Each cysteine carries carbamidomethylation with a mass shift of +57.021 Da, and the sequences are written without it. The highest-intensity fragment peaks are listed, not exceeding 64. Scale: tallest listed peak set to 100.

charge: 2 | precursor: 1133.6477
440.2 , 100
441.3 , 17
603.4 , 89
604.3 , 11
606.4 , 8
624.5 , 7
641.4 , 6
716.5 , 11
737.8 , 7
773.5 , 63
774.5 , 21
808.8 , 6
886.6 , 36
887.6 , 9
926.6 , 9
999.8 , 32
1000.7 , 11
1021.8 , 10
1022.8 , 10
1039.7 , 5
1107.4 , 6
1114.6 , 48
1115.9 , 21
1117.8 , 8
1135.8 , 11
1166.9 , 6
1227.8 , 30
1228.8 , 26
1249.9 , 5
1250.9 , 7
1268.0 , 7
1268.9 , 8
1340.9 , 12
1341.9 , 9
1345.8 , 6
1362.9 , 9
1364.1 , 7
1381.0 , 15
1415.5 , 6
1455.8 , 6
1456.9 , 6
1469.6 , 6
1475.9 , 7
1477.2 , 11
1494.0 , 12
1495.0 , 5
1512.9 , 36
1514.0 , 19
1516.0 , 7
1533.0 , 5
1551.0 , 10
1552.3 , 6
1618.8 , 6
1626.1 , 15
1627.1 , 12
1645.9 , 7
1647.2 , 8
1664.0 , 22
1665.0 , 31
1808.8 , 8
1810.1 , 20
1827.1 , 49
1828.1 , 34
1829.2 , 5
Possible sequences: {"ILTANQLGDILDILGLYPPAR": 0.99}
Modifications: none; Precursor error: +3.3 ppm; Matched intensity: 84%; Cleavages seen: 12 of 20; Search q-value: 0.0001; Species: Trypanosoma brucei; Neutral mass: 2265.281 Da
Peak annotations: 440.2: y4, 441.3: y4 iso1, 603.4: y5, 604.3: y5 iso1, 624.5: b6-NH3, 641.4: b6, 716.5: y6, 773.5: y7, 774.5: y7 iso1, 886.6: y8, 887.6: y8 iso1, 926.6: b9, 999.8: y9, 1000.7: y9 iso1, 1021.8: b10-H2O, 1022.8: b10-NH3, 1039.7: b10, 1114.6: y10, 1135.8: b11-NH3, 1227.8: y11, 1228.8: y11 iso1, 1249.9: b12-H2O, 1250.9: b12-NH3, 1268.0: b12, 1340.9: y12, 1341.9: y12 iso1, 1362.9: b13-H2O, 1364.1: b13-H2O iso1, 1381.0: b13, 1455.8: y13, 1456.9: y13 iso1, 1475.9: b14-H2O, 1494.0: b14, 1512.9: y14, 1514.0: y14 iso1, 1533.0: b15-H2O, 1551.0: b15, 1626.1: y15, 1627.1: y15 iso1, 1645.9: b16-H2O, 1647.2: b16-NH3, 1664.0: b16, 1810.1: b17-NH3, 1827.1: b17, 1828.1: b17 iso1

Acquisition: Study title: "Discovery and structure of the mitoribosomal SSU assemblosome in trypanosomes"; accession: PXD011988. Species of origin: Trypanosoma brucei brucei TREU927. Affinity-purified small subunit assembly intermediate of the Trypanosoma brucei mitochondrial ribosome was analysed by LC-MS/MS to inventory mitoribosomal proteins and maturation factors. The inventory supported a cryo-EM structure. No comparison groups are designed. For digestion, trypsin was used. Mass spectrometer used: LTQ Orbitrap Elite. The fragment scans are low resolution (about ±0.5 m/z).